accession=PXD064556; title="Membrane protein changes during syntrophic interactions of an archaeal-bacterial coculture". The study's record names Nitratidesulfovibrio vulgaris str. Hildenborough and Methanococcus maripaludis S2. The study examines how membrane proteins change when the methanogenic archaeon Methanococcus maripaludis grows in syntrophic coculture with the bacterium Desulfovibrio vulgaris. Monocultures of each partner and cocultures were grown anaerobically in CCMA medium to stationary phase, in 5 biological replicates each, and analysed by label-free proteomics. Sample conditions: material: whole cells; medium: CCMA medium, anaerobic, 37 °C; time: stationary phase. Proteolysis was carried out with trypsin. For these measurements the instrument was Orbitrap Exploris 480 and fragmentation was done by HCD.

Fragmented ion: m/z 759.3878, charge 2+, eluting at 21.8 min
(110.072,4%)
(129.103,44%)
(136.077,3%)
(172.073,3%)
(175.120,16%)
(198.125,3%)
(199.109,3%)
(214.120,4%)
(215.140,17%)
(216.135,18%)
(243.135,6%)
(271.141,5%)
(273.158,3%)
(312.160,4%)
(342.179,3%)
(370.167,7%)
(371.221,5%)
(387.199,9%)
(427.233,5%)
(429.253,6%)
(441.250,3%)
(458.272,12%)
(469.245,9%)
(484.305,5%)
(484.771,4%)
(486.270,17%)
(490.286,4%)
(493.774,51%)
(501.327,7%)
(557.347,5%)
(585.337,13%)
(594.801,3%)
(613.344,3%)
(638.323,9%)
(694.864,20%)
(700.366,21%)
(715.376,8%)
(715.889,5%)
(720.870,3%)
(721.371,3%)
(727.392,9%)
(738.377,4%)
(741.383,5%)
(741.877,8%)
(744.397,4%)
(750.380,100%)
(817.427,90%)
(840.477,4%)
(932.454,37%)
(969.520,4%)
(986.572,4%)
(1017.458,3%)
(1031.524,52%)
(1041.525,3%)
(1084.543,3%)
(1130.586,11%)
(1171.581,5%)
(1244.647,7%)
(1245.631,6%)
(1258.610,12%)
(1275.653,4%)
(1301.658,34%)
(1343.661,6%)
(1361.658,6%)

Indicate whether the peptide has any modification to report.
No.

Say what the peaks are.
175.120 y1 +R; 501.327 y4 +LGR; 429.253 y7²⁺ +LNE; 493.774 y8²⁺ +E; 594.801 y10²⁺ +SD; 638.323 y11²⁺ +S; 694.864 y12²⁺ +I; 243.135 b2 +EI; 1343.661 b12; 371.221 y3-NH3; 484.305 y4-NH3; 613.344 y5-NH3; 727.392 y6-NH3; 840.477 y7-NH3; 969.520 y8-NH3; 484.771 y8-H2O²⁺; 1084.543 y9-NH3; 1171.581 y10-NH3; 1258.610 y11-NH3; 312.160 b3-H2O; 215.140 a2; 750.380 prec-H2O²⁺

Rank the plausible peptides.
EISSDELNELGRR (confidence 99%)
Probably co-isolated: SKGNVVDPTEMIAR, 2+, precursor 758.90. Ions: 216.135 b2; 273.158 b3; 387.199 b4; 486.270 b5; 490.286 y4; 585.337 b6; 700.366 b7; 817.427 y7; 932.454 y8; 1031.524 y9; 1130.586 y10; 1301.658 y12